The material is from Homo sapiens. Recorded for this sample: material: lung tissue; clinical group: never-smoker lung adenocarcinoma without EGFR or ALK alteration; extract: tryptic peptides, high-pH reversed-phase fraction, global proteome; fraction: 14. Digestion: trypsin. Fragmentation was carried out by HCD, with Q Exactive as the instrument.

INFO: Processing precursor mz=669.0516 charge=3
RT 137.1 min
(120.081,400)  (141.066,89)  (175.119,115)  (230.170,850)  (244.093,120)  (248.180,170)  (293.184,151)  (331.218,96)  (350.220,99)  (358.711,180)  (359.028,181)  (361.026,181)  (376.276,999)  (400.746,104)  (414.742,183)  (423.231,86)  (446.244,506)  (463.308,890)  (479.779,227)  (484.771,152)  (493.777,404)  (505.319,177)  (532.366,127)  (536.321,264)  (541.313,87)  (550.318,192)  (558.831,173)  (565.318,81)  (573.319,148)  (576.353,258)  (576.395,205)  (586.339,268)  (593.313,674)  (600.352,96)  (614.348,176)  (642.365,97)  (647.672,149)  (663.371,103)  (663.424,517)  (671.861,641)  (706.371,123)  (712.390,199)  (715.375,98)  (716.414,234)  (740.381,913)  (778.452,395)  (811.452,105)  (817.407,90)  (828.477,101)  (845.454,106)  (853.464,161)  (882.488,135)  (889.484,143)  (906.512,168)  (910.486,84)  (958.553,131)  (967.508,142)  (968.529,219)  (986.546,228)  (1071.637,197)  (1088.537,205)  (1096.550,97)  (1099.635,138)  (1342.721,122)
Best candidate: (tmt)-LRAEEASLQDSLSK(tmt) [0.99]
Mods: a TMT 6/10/11-plex tag on the N-terminus and a TMT 6/10/11-plex tag on K14 | Elemental formula: C80[13C]8H151N21[15N]2O29 | Monoisotopic mass: 2004.1257 Da | Intensity explained: 52% | Cleavages seen: 9 of 13 | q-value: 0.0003
Ion assignments:
(120.081,400) [?]  (141.066,89) [?]  (175.119,115) [?]  (230.170,850) [whole tag]  (244.093,120) [int QD]  (248.180,170) [?]  (293.184,151) [?]  (331.218,96) [?]  (350.220,99) [b4++]  (358.711,180) [?]  (359.028,181) [?]  (361.026,181) [?]  (376.276,999) [y1]  (400.746,104) [?]  (414.742,183) [b5++]  (423.231,86) [?]  (446.244,506) [?]  (463.308,890) [y2]  (479.779,227) [?]  (484.771,152) [b7-H2O++]  (493.777,404) [b7++]  (505.319,177) [?]  (532.366,127) [?]  (536.321,264) [?]  (541.313,87) [b8-H2O++]  (550.318,192) [b8++]  (558.831,173) [?]  (565.318,81) [?]  (573.319,148) [?]  (576.353,258) [?]  (576.395,205) [y3]  (586.339,268) [?]  (593.313,674) [?]  (600.352,96) [?]  (614.348,176) [b9++]  (642.365,97) [?]  (647.672,149) [?]  (663.371,103) [precursor-NH3+++]  (663.424,517) [y4]  (671.861,641) [b10++]  (706.371,123) [b11-H2O++]  (712.390,199) [?]  (715.375,98) [b11++]  (716.414,234) [?]  (740.381,913) [?]  (778.452,395) [y5]  (811.452,105) [b5-NH3]  (817.407,90) [?]  (828.477,101) [b5]  (845.454,106) [?]  (853.464,161) [?]  (882.488,135) [b6-NH3]  (889.484,143) [y6-NH3]  (906.512,168) [y6]  (910.486,84) [?]  (958.553,131) [a7]  (967.508,142) [?]  (968.529,219) [b7-H2O]  (986.546,228) [b7]  (1071.637,197) [a8]  (1088.537,205) [?]  (1096.550,97) [?]  (1099.635,138) [b8]  (1342.721,122) [b10]